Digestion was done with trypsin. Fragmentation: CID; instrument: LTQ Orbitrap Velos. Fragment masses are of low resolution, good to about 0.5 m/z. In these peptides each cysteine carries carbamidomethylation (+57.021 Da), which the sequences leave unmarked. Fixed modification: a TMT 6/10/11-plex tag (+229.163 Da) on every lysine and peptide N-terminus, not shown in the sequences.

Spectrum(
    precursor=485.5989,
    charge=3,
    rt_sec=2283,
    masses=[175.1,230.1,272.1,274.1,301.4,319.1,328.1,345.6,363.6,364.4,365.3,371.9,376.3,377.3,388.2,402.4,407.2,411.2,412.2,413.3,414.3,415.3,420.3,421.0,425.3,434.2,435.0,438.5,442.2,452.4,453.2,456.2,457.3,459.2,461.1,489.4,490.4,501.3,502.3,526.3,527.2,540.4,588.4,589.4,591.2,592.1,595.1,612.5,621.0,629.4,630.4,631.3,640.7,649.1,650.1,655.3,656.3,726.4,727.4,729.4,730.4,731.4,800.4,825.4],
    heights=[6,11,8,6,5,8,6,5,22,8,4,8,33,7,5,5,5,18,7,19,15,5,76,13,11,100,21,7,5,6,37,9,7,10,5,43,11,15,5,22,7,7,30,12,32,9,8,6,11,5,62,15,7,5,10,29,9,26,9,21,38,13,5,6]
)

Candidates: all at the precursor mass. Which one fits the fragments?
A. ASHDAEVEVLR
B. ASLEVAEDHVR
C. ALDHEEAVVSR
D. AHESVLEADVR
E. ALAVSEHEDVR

ASLEVAEDHVR, option B. Matched b and y ions per candidate: 5 for A, 18 for B, 4 for C, 10 for D and 9 for E.

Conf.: secure
Annotation:
- y1, 175.1
- y2, 274.1
- y3, 411.2
- y4, 526.3
- y5, 655.3
- y5^2, 328.1
- y6, 726.4
- y6^2, 363.6
- y7, 825.4
- y7^2, 413.3
- b2, 388.2
- b3, 501.3
- b4, 630.4
- b5, 729.4
- b6, 800.4
- b9^2, 591.2
- b7-H2O^2, 456.2
- y3 iso1, 412.2
- b3 iso1, 502.3
- y4 iso1, 527.2
- b4 iso1, 631.3
- y5 iso1, 656.3
- y6 iso1, 727.4